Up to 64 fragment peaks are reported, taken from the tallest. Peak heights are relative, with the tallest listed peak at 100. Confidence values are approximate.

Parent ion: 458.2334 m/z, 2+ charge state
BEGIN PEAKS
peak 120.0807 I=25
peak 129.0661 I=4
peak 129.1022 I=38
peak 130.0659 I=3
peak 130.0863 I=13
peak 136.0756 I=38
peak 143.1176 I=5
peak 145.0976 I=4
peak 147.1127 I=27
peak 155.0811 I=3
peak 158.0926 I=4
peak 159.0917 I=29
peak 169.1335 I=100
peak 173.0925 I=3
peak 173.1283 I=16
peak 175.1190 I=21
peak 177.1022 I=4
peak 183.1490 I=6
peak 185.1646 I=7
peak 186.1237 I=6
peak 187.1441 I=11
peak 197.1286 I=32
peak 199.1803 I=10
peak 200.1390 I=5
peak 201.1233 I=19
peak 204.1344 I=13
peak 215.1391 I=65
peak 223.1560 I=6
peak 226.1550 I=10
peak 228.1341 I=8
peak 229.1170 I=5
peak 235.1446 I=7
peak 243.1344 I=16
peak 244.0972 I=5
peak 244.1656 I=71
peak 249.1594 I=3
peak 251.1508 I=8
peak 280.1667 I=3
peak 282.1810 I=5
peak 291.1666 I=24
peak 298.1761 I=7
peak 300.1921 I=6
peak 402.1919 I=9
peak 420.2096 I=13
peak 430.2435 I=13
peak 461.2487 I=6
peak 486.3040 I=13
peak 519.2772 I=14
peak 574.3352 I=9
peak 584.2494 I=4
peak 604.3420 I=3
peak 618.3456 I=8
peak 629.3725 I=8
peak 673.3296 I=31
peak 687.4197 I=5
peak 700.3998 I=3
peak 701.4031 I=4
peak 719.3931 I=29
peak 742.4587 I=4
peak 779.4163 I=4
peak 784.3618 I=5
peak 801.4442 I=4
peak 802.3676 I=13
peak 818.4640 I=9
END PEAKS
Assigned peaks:
mz,ion
147.1127,y1
244.1656,y2
430.2435,y3
673.3296,y6
802.3676,y7
243.1344,b2
129.1022,y1-H2O
130.0863,y1-NH3
226.1550,y2-H2O
784.3618,y7-H2O
215.1391,a2
159.0917,imm(W)
Suggested sequence: LEGADWPK (99%)
Monoisotopic mass: 914.4498 Da | Share of listed intensity explained: 37% | Bonds covered: 5 of 7 | Source protein: Hematopoietic prostaglandin D synthase (HPGDS, O73888) | Precursor neutral mass: 914.452 Da | Stretches of unproven order: G3-D5

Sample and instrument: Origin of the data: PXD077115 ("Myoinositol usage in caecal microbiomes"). The sample analysed here came from Gallus gallus. The digestion used trypsin. The spectra come from Q Exactive HF, and fragmentation was by HCD.